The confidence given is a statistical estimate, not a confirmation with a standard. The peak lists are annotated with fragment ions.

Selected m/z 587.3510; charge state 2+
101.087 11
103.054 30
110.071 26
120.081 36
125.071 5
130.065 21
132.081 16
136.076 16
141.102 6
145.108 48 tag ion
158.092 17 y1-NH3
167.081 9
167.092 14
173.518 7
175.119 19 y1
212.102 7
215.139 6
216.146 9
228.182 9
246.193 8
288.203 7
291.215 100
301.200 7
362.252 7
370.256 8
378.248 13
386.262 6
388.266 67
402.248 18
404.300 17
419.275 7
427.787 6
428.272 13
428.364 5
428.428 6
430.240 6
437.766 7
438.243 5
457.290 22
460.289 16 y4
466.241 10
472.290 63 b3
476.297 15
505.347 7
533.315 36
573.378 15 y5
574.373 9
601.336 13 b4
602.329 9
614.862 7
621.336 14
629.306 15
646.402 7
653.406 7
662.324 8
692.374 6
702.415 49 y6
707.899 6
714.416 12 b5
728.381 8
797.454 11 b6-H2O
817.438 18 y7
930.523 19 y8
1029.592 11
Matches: {"(+144.10)-VLDELTLAR": "high"}
Calculated monoisotopic mass: 1172.6887 Da; Precursor error: -1.0 ppm; Order not shown by the fragments: T6-A8

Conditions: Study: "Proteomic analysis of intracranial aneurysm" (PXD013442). The sample analysed here came from Homo sapiens. Conditions of this sample: material: brain vessel tissue; groups in itraq mix: control and three intracranial aneurysm subgroups (pooled). Proteolytic enzyme: trypsin. Mass spectrometer LTQ Orbitrap, fragmentation HCD.